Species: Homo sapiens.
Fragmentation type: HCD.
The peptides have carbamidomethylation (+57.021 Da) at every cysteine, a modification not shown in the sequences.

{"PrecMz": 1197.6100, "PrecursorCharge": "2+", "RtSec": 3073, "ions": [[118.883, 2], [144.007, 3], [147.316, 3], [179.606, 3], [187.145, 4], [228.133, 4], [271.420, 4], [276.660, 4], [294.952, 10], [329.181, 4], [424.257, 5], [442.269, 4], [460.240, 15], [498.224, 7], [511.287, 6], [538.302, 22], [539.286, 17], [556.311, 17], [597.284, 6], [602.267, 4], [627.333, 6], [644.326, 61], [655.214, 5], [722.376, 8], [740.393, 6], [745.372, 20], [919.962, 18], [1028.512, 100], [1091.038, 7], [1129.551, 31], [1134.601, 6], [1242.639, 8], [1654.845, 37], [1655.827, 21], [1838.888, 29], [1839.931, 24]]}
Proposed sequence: TLGGLNPSPSEVITPWTPSPSEK
Probability correct: 90%
Mods: none | Formula: C107H168N26O36 | Calculated mass: 2393.2115 Da | Mass error: -2.5 ppm | Observed mass: 2393.205 Da | Order not fixed by the main ion series: T1-G4, P7-S8, P9-V12, P15-W16, P18-S19, P20-K23
Explained peaks: 187.15 a2+ | 228.13 LN internal | 329.18 b4+ | 424.26 b5-H2O+ | 442.27 b5+ | 460.24 y4+ | 538.30 b6-H2O+ | 539.29 b6-NH3+ | 556.31 b6+ | 597.28 PSPSEV internal | 627.33 PSEVIT internal | 644.33 y6+ | 722.38 b8-H2O+ | 740.39 b8+ | 745.37 y7+ | 919.96 y17++ | 1028.51 y9+ | 1129.55 y10+ | 1242.64 y11+ | 1654.85 y15+